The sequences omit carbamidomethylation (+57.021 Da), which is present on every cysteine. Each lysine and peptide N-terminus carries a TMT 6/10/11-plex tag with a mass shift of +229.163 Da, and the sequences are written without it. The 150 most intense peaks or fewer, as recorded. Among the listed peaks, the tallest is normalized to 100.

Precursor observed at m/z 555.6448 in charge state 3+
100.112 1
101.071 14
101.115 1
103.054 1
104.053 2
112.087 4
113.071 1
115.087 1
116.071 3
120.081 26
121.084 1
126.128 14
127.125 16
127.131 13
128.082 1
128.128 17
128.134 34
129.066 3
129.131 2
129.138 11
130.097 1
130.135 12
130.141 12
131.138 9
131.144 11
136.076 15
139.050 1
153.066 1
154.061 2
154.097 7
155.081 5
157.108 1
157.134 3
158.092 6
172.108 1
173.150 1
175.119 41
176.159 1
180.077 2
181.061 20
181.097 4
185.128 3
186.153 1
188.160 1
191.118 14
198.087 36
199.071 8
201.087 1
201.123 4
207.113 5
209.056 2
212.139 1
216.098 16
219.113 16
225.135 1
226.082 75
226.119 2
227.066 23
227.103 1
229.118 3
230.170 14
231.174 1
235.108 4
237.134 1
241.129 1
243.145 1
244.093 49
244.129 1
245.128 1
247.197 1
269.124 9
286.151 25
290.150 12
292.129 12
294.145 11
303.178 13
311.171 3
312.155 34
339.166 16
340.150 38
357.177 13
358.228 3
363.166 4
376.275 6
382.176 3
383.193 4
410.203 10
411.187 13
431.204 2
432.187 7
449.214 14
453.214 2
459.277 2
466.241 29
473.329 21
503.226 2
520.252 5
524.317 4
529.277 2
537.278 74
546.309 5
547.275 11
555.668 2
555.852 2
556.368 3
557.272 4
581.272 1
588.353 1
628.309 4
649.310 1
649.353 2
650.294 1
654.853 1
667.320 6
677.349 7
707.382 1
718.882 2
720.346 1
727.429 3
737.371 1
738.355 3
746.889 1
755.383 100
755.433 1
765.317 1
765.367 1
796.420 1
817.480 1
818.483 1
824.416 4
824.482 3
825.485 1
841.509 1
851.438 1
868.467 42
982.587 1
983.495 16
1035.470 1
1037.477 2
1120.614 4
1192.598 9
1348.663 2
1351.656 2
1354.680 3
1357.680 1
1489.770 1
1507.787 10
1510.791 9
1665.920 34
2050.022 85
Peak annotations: 376.275 y1, 473.329 y2, 588.353 y3, 841.509 y5, 358.228 b1, 459.277 b2, 546.309 b3, 677.349 b4, 824.416 b5, 1192.598 b8, 727.429 y4-NH3, 824.482 y5-NH3, 529.277 b3-NH3, 649.353 a4, 796.420 a5, 101.071 immonium Q, 104.053 immonium M, 112.087 immonium R-NH3, 120.081 immonium F, 230.170 whole tag, 126.128 tag reporter, 127.125 tag reporter, 127.131 tag reporter, 128.128 tag reporter, 128.134 tag reporter, 129.131 tag reporter, 129.138 tag reporter, 130.135 tag reporter, 130.141 tag reporter, 131.138 tag reporter, 131.144 tag reporter, 121.084 immonium F isotope, 231.174 whole tag isotope, 825.485 y5-NH3 isotope
Call: QTSMFPRDPK (0.90)
Molecular formula: C68[13C]8H123N17[15N]2O20S | Theoretical neutral mass: 1663.9122 Da | Precursor error: +0.2 ppm | Share of listed intensity explained: 20% | Bond coverage: 8 of 9 | Protein's organism: Homo sapiens

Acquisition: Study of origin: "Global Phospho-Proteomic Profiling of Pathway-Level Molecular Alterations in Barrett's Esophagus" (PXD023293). Species sampled: Homo sapiens. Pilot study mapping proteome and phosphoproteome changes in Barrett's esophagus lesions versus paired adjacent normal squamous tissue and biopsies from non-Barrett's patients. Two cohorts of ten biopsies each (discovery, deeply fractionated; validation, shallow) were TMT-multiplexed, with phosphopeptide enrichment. The sample: material: esophageal biopsy; multiplexed: Barrett's esophagus, paired adjacent normal and non-Barrett's control biopsies. The protease used was trypsin. Spectrometer: Q Exactive HF-X. These are deconvoluted peaks, so an ion of higher charge, the precursor included, can appear at its 1+ m/z.